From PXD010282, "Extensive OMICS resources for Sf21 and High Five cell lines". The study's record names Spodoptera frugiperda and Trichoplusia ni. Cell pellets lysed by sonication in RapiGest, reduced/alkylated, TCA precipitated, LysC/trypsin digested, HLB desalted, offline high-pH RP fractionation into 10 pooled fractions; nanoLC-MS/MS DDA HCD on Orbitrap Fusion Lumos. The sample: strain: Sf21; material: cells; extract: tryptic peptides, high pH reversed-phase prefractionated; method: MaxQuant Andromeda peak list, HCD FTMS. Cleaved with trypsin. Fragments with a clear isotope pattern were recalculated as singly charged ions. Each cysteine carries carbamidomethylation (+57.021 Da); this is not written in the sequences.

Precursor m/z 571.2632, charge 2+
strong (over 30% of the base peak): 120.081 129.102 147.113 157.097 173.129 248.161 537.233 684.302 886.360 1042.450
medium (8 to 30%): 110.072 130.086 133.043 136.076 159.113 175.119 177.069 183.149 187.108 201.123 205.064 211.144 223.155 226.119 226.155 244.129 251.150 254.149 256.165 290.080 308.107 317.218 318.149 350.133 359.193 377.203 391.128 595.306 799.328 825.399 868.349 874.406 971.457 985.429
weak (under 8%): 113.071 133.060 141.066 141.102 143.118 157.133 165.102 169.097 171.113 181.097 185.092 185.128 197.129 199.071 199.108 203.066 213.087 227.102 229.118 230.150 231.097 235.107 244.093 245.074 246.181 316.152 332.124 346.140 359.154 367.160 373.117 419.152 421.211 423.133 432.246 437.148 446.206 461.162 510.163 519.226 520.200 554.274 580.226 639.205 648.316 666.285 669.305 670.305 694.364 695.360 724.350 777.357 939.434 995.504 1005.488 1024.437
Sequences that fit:
- VGVSDFCETK (very strong)
Modifications: only the fixed ones | Theoretical neutral mass: 1140.5121 Da | Precursor mass error: -0.2 ppm | Bond coverage: 9 of 9 | Measured neutral mass: 1140.512 Da | Residues the ladder does not order: none
Peak assignments: imm. F (120.081); a2 (129.102); y1-NH3 (130.086); imm. C(cam) (133.043); y1 (147.113); b2 (157.097); VS-CO internal (159.113); VS-H2O internal (169.097); VS internal (187.108); SD internal (203.066); ET-H2O internal (213.087); GVS-H2O internal (226.119); y2-H2O (230.150); ET internal (231.097); GVS internal (244.129); y2 (248.161); b3 (256.165); CE internal (290.080); FC internal (308.107); SDF-H2O internal (332.124); SDF internal (350.133); GVSD internal (359.154); y3-H2O (359.193); CET-H2O internal (373.117); y3 (377.203); CET internal (391.128); DFC internal (423.133); FCE internal (437.148); SDFC internal (510.163); y4-H2O (519.226); y4 (537.233); y5-H2O (666.285); y5 (684.302); y6 (799.328); y7-H2O (868.349); y7 (886.360); y8 (985.429); y9-H2O (1024.437); y9 (1042.450)